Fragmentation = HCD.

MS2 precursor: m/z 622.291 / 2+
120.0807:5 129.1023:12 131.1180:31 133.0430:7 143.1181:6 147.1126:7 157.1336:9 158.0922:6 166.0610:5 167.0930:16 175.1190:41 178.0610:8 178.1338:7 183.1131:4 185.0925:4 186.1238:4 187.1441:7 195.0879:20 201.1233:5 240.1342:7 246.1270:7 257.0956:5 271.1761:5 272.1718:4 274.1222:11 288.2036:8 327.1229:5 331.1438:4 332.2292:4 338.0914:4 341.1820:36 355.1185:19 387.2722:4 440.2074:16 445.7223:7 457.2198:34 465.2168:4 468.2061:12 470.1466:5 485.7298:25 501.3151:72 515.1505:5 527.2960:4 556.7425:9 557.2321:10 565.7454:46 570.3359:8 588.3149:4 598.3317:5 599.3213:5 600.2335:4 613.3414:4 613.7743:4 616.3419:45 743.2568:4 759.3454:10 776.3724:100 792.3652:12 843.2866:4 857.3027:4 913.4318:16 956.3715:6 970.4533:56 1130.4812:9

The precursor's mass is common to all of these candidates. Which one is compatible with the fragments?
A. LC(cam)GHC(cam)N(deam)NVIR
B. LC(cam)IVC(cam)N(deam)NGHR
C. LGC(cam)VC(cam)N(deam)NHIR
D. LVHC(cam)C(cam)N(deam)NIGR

Answer: A
The counts of b and y ions that match are 18 for A, 6 for B, 8 for C and 3 for D.

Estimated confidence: firm, 98%
Annotation:
imm. C(cam): 133.0430
y1-NH3: 158.0922
int. GH-CO: 167.0930
y1: 175.1190
int. GH: 195.0879
a2: 246.1270
y2-NH3: 271.1761
b2: 274.1222
y2: 288.2036
b3: 331.1438
int. C(cam)GH: 355.1185
y3: 387.2722
a4: 440.2074
y7++: 457.2198
b4: 468.2061
int. GHC(cam)N(deam): 470.1466
y8++: 485.7298
y4: 501.3151
int. C(cam)GHC(cam): 515.1505
y9-NH3++: 557.2321
y9++: 565.7454
y5-NH3: 599.3213
parent-NH3++: 613.7743
y5: 616.3419
b6: 743.2568
y6-NH3: 759.3454
y6: 776.3724
b7: 857.3027
y7: 913.4318
b8: 956.3715
y8: 970.4533
y9: 1130.4812